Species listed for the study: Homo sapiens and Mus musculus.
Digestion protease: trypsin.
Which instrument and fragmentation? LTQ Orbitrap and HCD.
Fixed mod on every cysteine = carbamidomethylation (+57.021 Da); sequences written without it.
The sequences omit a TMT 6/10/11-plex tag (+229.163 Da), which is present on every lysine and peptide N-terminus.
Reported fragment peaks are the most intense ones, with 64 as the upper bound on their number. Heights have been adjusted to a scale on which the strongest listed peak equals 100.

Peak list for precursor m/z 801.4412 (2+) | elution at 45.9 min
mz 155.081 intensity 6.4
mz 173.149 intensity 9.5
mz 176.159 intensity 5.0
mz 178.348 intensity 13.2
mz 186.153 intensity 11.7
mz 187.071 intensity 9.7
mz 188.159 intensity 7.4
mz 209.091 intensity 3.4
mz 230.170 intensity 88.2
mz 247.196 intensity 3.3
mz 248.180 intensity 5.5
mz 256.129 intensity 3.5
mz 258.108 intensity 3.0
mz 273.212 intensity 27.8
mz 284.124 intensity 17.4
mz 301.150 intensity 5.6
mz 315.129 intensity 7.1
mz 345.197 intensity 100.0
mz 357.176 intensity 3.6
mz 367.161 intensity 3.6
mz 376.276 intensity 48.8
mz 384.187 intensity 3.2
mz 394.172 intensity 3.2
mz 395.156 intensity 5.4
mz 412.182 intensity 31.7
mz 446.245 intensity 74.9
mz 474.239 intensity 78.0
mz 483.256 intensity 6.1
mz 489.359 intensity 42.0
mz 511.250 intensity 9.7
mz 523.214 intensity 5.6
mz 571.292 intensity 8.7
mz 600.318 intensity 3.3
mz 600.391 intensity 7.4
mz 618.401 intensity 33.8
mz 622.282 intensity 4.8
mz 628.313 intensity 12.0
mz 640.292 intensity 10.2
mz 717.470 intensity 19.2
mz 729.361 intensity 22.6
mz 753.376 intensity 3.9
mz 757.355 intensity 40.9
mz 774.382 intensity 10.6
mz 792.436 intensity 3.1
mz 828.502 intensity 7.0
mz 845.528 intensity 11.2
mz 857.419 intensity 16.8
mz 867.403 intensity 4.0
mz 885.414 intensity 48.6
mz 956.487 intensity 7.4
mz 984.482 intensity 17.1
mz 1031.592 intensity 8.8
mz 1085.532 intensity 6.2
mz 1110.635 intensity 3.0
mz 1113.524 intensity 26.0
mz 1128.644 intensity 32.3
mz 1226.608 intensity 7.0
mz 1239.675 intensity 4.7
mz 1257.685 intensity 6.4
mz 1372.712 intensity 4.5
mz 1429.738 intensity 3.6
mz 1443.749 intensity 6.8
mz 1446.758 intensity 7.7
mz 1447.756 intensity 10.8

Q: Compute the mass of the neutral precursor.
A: 1600.868 Da, which is the difference m/z − 1.00728 multiplied by 2.

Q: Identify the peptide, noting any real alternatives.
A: DEPGEQVELK
Assignment confidence: 99%

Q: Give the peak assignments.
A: 155.081 int. PG, 187.071 int. GE, 230.170 tag ion, 258.108 int. EQ, 284.124 int. EPG, 315.129 int. GEQ, 345.197 b1, 357.176 int. EQV, 376.276 y1, 412.182 int. PGEQ, 446.245 a2, 474.239 b2, 489.359 y2, 511.250 int. PGEQV, 571.292 b3, 600.318 a4, 600.391 y3-H2O, 618.401 y3, 628.313 b4, 640.292 int. PGEQVE, 717.470 y4, 729.361 a5, 757.355 b5, 792.436 p-H2O(2+), 828.502 y5-NH3, 845.528 y5, 857.419 a6, 867.403 b6-H2O, 885.414 b6, 956.487 a7, 984.482 b7, 1031.592 y7, 1085.532 a8, 1110.635 y8-H2O, 1113.524 b8, 1128.644 y8, 1226.608 b9, 1239.675 y9-H2O, 1257.685 y9

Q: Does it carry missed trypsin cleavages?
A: No, none.

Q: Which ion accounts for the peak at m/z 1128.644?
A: That peak, m/z 1128.644, is y8: the last 8 residues (PGEQVELK), charge 1+.

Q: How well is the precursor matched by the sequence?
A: Calculated m/z 801.4430 implies an error of -2.2 ppm.

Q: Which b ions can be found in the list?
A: b1, b2, b3, b4, b5, b6, b7, b8 and b9.